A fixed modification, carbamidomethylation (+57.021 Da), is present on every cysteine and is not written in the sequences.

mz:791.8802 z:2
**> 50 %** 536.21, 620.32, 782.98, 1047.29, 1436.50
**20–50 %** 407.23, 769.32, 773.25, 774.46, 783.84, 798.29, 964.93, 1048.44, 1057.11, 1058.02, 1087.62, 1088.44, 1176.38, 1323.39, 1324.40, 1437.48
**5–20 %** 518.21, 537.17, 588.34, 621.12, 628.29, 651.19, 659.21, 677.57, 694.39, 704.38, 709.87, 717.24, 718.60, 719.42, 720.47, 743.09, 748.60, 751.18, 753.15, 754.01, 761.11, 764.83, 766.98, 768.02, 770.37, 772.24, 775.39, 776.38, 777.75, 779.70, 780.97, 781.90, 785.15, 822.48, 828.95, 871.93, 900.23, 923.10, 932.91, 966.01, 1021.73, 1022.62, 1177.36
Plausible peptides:
  NNDGRIDFDEFLK (confidence 99%)
Theoretical neutral mass: 1581.7423 Da
Share of listed intensity explained: 46%
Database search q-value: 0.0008
Precursor neutral mass: 1581.746 Da
Peak annotations: 620.32: y10++; 1047.29: b9; 782.98: precursor-H2O++; 536.21: y4; 1436.50: b12; 1323.39: b11; 1048.44: b9 iso1; 1176.38: b10; 1437.48: b12 iso1; 1324.40: b11 iso1; 407.23: y3; 798.29: y6; 518.21: y4-H2O; 1177.36: b10 iso1; 785.15: b7; 651.19: y5; 537.17: y4 iso1

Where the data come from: Proteins were digested with trypsin. These are CID spectra. Low-resolution MS/MS; allow 0.5 m/z on fragment masses.